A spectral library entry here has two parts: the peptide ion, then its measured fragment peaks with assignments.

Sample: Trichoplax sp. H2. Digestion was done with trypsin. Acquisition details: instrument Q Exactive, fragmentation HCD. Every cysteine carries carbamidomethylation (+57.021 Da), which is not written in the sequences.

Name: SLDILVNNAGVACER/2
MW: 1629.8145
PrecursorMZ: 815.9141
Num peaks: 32
120.081 7
129.102 9
136.075 10
147.112 6
173.128 28 a(2)
175.119 9 y(1)
194.969 5
201.124 45 b(2)
213.160 8 internal LV
216.101 5
227.175 12 internal IL
229.118 11 internal LD
232.140 6
298.140 6 b(3)-18
303.214 5
316.150 100 b(3)
401.242 7 a(4)
411.226 7 b(4)-18
418.225 7
429.233 30 b(4)
464.193 7 y(3)
524.306 11 b(5)-18
535.231 23 y(4)
542.319 12 b(5)
691.320 31 y(6)
694.067 6
709.364 22
762.350 19 y(7)
876.400 13 y(8)
990.452 50 y(9)
1089.507 44 y(10)
1202.595 29 y(11)
Confidence: very high, 99%